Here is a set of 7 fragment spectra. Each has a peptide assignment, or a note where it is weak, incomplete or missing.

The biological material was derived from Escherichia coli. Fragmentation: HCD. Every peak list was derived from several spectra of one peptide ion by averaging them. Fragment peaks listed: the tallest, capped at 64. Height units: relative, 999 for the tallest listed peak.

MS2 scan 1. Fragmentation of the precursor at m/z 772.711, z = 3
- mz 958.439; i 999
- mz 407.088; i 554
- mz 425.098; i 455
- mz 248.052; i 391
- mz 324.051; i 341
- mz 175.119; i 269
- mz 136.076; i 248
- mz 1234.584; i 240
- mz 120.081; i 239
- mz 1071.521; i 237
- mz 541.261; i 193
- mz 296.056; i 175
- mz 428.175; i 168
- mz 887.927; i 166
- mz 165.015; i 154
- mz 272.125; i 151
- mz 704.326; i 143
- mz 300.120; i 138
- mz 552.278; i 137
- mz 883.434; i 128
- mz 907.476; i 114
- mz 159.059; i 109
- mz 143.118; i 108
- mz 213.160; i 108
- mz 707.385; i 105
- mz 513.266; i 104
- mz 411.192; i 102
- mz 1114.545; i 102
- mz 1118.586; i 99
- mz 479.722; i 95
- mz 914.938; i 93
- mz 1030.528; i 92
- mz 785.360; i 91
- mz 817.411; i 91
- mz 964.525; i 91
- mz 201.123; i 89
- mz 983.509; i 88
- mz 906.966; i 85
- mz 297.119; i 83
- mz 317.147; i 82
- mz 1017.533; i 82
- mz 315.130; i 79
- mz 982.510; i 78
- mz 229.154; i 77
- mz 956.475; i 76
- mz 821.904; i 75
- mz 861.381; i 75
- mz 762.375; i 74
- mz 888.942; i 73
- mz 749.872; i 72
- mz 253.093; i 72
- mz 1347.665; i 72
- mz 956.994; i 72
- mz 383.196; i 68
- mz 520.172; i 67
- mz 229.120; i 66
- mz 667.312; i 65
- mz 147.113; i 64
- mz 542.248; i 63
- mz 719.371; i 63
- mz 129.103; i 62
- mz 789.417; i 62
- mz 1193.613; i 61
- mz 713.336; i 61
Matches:
1. SNC[+57.0215]LITHQPDWGSIQIQYR (confidence 0.30)
2. SNC[+57.0215]LITHQPDWGSLQIQYR (confidence 0.30)
3. LYLNSFNQTRFNNWDEVR (confidence 0.10)
Fragment assignments under the best match:
imm. Y: 136.076
y1+: 175.119
y5+: 707.385
y8+: 964.525
b18++: 1071.521

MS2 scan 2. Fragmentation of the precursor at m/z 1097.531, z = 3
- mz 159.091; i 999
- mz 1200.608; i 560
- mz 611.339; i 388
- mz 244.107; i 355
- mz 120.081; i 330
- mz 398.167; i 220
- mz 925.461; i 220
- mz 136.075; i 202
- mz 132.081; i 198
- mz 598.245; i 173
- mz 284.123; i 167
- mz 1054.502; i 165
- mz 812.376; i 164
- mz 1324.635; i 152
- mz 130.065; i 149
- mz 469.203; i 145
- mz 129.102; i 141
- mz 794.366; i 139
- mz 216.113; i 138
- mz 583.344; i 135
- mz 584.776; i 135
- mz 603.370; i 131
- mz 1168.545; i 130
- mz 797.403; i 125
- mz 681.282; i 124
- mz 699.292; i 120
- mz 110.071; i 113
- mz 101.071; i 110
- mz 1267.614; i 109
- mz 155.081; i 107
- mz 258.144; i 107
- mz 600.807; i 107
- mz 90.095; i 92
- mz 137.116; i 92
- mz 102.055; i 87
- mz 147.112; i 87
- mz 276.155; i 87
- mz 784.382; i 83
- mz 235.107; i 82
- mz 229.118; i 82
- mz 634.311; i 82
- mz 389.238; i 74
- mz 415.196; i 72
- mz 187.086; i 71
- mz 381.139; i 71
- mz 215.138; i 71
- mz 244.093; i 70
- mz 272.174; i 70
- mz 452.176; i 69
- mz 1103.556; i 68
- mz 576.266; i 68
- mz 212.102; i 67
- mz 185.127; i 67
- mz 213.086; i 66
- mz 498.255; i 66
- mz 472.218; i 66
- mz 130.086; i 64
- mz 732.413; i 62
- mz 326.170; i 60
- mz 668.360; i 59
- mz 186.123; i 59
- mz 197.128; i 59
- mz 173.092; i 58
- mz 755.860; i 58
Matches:
1. TAEMLLGEQENVGW[+58.0055]IDFVPGENAETLIEK (confidence 0.90)
Chemical formula: C145H224N34O51S
Theoretical neutral mass: 3289.5700 Da
Intensity explained: 45%
Backbone bonds with an ion: 8 of 28
Taxon: Escherichia coli
Fragment assignments:
imm. Q: 101.071
imm. E: 102.055
imm. F: 120.081
y1-H2O+: 129.102
y1-NH3+: 130.086
y1+: 147.112
b2-H2O+: 155.081
imm. W: 159.091
b2+: 173.092
y2-H2O+: 258.144
y2+: 276.155
b3-H2O+: 284.123
y3+: 389.238
internal PGEN: 398.167
internal GW[+58.0055]I: 415.196
internal PGENA: 469.203
internal PGENAE: 598.245
y11++: 600.807
y5+: 603.370
y6+: 732.413
y10+: 1103.556
y11+: 1200.608

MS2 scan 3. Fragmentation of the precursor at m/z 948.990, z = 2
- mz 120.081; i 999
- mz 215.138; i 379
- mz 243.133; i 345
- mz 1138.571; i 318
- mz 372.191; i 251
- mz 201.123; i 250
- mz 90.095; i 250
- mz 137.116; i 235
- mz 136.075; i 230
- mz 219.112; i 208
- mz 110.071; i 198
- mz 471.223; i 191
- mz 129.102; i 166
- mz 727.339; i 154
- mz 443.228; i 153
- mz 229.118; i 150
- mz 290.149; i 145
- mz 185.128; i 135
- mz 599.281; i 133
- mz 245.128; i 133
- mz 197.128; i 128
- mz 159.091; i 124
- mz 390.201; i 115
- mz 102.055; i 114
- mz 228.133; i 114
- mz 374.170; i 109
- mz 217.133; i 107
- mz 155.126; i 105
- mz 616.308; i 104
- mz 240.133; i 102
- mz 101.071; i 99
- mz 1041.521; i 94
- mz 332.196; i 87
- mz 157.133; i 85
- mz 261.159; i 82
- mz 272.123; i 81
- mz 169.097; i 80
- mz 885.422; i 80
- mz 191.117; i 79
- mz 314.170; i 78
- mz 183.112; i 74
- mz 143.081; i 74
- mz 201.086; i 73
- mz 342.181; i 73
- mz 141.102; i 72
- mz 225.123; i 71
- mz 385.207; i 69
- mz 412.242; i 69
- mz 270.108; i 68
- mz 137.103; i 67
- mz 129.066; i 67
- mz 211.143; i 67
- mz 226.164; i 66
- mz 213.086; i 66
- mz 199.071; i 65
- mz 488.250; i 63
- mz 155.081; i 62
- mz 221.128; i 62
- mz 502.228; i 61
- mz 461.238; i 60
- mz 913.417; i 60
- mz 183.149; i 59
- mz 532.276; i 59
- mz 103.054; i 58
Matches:
1. ELFAALNPPFEQQWAK[+8.0142] (confidence 0.99)
Chemical formula: C84[13C]6H129N19[15N]2O24
Theoretical neutral mass: 1895.9661 Da
Intensity explained: 54%
Backbone bonds with an ion: 9 of 15
Taxon: Escherichia coli
Fragment assignments:
imm. Q: 101.071
a1+: 102.055
imm. F: 120.081
y1-H2O+: 137.116
y1+: 155.126
imm. W: 159.091
a2+: 215.138
b2-H2O+: 225.123
y2+: 226.164
b2+: 243.133
internal FAA: 290.149
internal LFA: 332.196
internal PPF: 342.181
b3-H2O+: 372.191
internal PFE: 374.170
b3+: 390.201
y3+: 412.242
b4-H2O+: 443.228
b4+: 461.238
internal PPFE: 471.223
internal PFEQ: 502.228
b5+: 532.276
internal PPFEQ: 599.281
internal PPFEQQ: 727.339
y8+: 1041.521
y9+: 1138.571

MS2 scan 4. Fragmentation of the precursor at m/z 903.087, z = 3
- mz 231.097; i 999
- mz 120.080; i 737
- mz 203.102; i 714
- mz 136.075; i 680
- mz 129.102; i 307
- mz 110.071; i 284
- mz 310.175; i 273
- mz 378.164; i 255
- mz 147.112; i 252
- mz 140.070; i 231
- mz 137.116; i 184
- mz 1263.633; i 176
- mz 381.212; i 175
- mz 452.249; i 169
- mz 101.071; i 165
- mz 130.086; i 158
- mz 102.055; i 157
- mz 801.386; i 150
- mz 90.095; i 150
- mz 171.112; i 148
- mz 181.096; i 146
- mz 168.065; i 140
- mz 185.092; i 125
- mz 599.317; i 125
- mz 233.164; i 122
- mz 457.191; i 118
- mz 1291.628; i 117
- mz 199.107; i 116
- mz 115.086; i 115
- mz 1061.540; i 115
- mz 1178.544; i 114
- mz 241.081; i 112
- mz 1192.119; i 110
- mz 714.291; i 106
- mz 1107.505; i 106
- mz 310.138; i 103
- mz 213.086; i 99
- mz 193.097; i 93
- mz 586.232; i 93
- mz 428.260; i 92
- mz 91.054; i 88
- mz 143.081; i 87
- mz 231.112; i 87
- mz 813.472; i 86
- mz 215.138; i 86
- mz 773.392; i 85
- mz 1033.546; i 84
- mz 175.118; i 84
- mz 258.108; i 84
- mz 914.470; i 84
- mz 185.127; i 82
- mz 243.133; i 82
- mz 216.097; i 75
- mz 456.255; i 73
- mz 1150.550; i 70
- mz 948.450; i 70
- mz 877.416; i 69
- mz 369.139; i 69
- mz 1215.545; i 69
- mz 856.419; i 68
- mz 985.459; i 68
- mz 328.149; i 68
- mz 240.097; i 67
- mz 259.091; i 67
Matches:
1. TEFLFM[+15.9949]DR[+10.0083]DTLPTEEEQFAAYK (confidence 0.90)
Chemical formula: C115[13C]6H177N23[15N]4O41S
Theoretical neutral mass: 2706.2399 Da
Intensity explained: 67%
Backbone bonds with an ion: 10 of 21
Fragment assignments:
imm. Q: 101.071
imm. E: 102.055
internal AA-CO: 115.086
imm. F: 120.080
y1-H2O+: 129.102
y1-NH3+: 130.086
imm. Y: 136.075
internal AA: 143.081
y1+: 147.112
internal PT-CO: 171.112
internal PT-H2O: 181.096
internal PT: 199.107
a2+: 203.102
b2-H2O+: 213.086
internal TL: 215.138
b2+: 231.097
internal EQ-H2O: 240.097
internal EE-H2O: 241.081
internal EQ: 258.108
internal EE: 259.091
internal PTE-H2O: 310.138
y2+: 310.175
internal PTE: 328.149
b3+: 378.164
y3+: 381.212
y4+: 452.249
internal PTEE: 457.191
internal PTEEE: 586.232
y5+: 599.317
internal PTEEEQ: 714.291
y7+: 856.419
y8+: 985.459
y10+: 1215.545

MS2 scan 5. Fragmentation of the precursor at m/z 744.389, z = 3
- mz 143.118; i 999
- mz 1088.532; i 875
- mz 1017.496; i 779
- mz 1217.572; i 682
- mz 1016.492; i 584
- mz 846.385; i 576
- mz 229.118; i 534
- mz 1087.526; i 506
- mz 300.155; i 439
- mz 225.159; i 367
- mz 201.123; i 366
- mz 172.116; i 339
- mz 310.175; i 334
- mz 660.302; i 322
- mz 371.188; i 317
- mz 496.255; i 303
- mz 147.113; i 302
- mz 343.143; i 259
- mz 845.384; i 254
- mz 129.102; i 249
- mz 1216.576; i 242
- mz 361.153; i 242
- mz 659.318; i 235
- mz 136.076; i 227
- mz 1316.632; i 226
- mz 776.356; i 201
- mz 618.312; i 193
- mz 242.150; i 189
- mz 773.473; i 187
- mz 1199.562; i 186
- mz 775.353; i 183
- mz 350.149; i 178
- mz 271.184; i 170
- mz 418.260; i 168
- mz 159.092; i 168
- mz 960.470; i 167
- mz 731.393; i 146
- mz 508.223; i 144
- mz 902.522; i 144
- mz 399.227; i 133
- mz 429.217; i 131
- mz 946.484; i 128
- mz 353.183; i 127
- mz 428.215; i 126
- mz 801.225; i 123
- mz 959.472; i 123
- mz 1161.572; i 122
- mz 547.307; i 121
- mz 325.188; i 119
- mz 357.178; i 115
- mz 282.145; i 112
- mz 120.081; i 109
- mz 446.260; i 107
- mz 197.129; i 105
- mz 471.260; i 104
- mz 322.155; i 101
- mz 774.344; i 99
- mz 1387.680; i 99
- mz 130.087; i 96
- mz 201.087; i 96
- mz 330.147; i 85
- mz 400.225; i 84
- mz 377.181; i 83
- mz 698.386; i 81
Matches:
1. VAAASAGGIVGSL[+15.9949]SQSQLGDLGEK (confidence 0.90)
Chemical formula: C93H159N27O36
Theoretical neutral mass: 2230.1441 Da
Intensity explained: 18%
Backbone bonds with an ion: 10 of 23
Fragment assignments:
y1-H2O+: 129.102
y1-NH3+: 130.087
a2+: 143.118
y1+: 147.113
b3+: 242.150
b5+: 400.225
y4+: 446.260
b6+: 471.260
y6+: 618.312
b9+: 698.386
y7+: 731.393
y9+: 946.484
y11+: 1161.572

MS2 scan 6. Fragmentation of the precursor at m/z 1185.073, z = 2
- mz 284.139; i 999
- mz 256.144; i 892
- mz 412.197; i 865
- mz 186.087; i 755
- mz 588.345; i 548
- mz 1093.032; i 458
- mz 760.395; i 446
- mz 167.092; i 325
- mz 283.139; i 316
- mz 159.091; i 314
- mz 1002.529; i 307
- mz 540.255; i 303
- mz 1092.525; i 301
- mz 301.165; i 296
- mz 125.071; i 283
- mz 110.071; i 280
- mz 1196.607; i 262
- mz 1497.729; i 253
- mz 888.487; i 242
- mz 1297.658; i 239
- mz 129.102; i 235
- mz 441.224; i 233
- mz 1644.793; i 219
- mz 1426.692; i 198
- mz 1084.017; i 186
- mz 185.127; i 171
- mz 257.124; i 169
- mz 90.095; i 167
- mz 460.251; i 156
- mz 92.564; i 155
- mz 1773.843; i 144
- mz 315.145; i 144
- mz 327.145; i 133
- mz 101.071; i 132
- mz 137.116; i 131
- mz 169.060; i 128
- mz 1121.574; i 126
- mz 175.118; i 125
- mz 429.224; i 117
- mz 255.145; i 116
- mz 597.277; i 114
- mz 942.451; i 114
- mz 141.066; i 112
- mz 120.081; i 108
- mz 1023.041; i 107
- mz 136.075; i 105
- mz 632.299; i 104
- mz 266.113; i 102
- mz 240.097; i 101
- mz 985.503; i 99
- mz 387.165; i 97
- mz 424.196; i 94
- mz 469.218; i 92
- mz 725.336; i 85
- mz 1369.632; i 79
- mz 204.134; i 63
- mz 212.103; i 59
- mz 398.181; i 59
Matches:
1. ANPWQQFAETH[+57.0215]NKGDRVEGK (confidence 0.99)
Chemical formula: C102H153N33O33
Theoretical neutral mass: 2368.1309 Da
Intensity explained: 77%
Backbone bonds with an ion: 14 of 19
Taxon: Escherichia coli
Fragment assignments:
imm. Q: 101.071
imm. H: 110.071
imm. F: 120.081
y1-H2O+: 129.102
imm. W: 159.091
b2-NH3+: 169.060
b2+: 186.087
y2+: 204.134
internal NP: 212.103
a3+: 255.145
internal PW-CO: 256.144
internal QQ: 257.124
b3-NH3+: 266.113
b3+: 283.139
internal PW: 284.139
internal WQ: 315.145
internal NPW: 398.181
internal PWQ: 412.197
a4+: 441.224
b4+: 469.218
internal PWQQ: 540.255
y5+: 588.345
b5+: 597.277
b6+: 725.336
y7+: 760.395
y8+: 888.487
y16-NH3++: 942.451
y9-NH3+: 985.503
y9+: 1002.529
y18-NH3++: 1084.017
y18++: 1092.525
y18++ isotope: 1093.032
y10+: 1196.607
y11+: 1297.658
y12+: 1426.692
y13+: 1497.729
y14+: 1644.793

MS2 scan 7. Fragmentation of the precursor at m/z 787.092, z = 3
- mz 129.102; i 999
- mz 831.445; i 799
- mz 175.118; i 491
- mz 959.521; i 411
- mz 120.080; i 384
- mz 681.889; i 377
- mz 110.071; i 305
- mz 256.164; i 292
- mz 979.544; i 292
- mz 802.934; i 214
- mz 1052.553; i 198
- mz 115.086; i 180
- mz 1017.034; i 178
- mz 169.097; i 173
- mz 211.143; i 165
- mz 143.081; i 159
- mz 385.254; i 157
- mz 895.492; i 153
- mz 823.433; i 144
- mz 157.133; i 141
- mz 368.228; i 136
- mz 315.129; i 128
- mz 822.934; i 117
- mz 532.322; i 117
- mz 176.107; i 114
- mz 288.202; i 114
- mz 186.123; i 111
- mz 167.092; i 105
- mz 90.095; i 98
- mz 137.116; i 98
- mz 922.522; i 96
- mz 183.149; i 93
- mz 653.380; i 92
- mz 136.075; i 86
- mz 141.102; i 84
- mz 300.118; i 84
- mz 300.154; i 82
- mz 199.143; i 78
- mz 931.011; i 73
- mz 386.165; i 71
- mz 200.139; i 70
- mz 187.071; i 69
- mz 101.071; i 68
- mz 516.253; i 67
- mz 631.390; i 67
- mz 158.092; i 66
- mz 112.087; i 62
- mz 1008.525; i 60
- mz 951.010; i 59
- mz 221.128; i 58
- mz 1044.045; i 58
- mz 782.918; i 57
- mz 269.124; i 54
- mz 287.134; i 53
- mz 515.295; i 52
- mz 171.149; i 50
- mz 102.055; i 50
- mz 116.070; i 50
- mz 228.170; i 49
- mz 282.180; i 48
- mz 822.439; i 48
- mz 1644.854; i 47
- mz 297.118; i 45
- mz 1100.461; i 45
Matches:
1. AAIADGAKPSDLNRPGH[+57.0215]VFPLR (confidence 0.95)
Chemical formula: C104H167N33O30
Theoretical neutral mass: 2358.2557 Da
Intensity explained: 67%
Backbone bonds with an ion: 15 of 21
Taxon: Escherichia coli
Fragment assignments:
imm. H: 110.071
imm. R-NH3: 112.087
a2+: 115.086
imm. F: 120.080
b2+: 143.081
y1-NH3+: 158.092
y1+: 175.118
internal PL-CO: 183.149
internal AD: 187.071
internal AK: 200.139
internal PL: 211.143
a3+: 228.170
b3+: 256.164
y2+: 288.202
internal PSD: 300.118
internal IAD: 300.154
internal ADGA: 315.129
y3-NH3+: 368.228
y3+: 385.254
y4-NH3+: 515.295
y4+: 532.322
y5+: 631.390
y11++: 681.889
y13++: 782.918
y14-H2O++: 822.439
y14-NH3++: 822.934
y14-NH3++ isotope: 823.433
y14++: 831.445
y15++: 895.492
y16++: 931.011
y17-NH3++: 951.010
y17++: 959.521
y8+: 979.544
y18-NH3++: 1008.525
y18++: 1017.034
y19-NH3++: 1044.045
y19++: 1052.553
y14-NH3+: 1644.854